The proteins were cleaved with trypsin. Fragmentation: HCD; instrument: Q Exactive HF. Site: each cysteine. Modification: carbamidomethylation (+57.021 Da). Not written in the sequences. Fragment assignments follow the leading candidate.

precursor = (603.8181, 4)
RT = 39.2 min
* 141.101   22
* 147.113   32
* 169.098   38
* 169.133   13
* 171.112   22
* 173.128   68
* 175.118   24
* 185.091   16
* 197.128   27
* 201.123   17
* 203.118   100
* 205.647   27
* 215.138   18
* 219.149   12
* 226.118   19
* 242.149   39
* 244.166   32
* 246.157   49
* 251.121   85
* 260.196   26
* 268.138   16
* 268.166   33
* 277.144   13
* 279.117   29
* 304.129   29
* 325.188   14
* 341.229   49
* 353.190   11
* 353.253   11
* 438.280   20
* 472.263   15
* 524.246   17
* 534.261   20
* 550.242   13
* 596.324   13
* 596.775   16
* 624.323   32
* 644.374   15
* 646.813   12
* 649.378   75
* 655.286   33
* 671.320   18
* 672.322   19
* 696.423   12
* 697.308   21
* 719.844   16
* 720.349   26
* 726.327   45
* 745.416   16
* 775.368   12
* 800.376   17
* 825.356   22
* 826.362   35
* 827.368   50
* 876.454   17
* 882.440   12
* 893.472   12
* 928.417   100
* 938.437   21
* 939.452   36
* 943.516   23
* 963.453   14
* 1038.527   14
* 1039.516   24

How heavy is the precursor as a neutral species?
The neutral mass is 2411.243 Da, from (m/z − 1.00728) × 4.

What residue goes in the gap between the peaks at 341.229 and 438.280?
Taking the difference yields 97.051, in agreement with proline (P), residue mass 97.053.

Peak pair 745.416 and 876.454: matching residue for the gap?
The difference is 131.038, which corresponds to methionine (M), residue mass 131.040.

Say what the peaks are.
147.113 y1
244.166 y2
644.374 y6
745.416 y7
876.454 y8
1039.516 y9
882.440 y15^2
939.452 y16^2
341.229 b3
438.280 b4
268.166 b5^2
649.378 b6
325.188 b6^2
242.149 y4-17^2
943.516 b9-17
472.263 b9-17^2

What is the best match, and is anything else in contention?
LRAPPNPTLEHFYMTSGKQPK [confident]
Likely also present: FMTTAMYDAR [z=2] - y1 175.118, y2 246.157, b2 279.117, y4 524.246, y5 655.286, y7 827.368, y8 928.417